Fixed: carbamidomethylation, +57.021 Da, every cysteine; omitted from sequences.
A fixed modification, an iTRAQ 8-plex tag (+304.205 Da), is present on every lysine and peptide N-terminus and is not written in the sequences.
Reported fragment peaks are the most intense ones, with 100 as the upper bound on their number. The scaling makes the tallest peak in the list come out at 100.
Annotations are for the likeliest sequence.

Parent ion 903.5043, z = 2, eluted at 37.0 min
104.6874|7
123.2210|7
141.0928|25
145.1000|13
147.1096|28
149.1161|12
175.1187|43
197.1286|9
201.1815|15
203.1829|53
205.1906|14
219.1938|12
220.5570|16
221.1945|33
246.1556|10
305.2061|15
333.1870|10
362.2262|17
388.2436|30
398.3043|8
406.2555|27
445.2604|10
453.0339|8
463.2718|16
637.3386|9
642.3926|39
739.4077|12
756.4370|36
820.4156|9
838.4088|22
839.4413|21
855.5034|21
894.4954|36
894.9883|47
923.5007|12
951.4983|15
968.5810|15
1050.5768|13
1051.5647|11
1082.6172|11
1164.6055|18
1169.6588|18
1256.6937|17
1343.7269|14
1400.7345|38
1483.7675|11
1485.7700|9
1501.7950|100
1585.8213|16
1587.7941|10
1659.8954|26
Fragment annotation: 894.9883 [p-NH3(2+)], 175.1187 [y1], 642.3926 [y6], 1400.7345 [y14], 756.4370 [y7], 894.4954 [p-H2O(2+)], 406.2555 [b1], 838.4088 [b6], 855.5034 [y8], 1169.6588 [y11], 1164.6055 [b9], 1256.6937 [y12], 951.4983 [b7], 968.5810 [y9], 1343.7269 [y13], 1050.5768 [b8], 739.4077 [y7-NH3], 923.5007 [a7], 1082.6172 [y10], 246.1556 [y2], 333.1870 [y3], 820.4156 [b6-H2O], 197.1286 [internal-PV], 637.3386 [b4]
Suggested sequence: TGSSSNLVNPVLSAR (leaning); else TGSSSNIVNPVLSAR (doubtful)
I/L variants: identical fragment masses.

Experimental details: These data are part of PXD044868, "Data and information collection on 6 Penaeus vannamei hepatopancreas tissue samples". Sampled organism(s): Penaeus vannamei. Conditions of this sample: material: hepatopancreas; treatment: white spot syndrome virus infection; time: 12 h post infection. Digestion enzyme: trypsin. The data come from Q Exactive HF.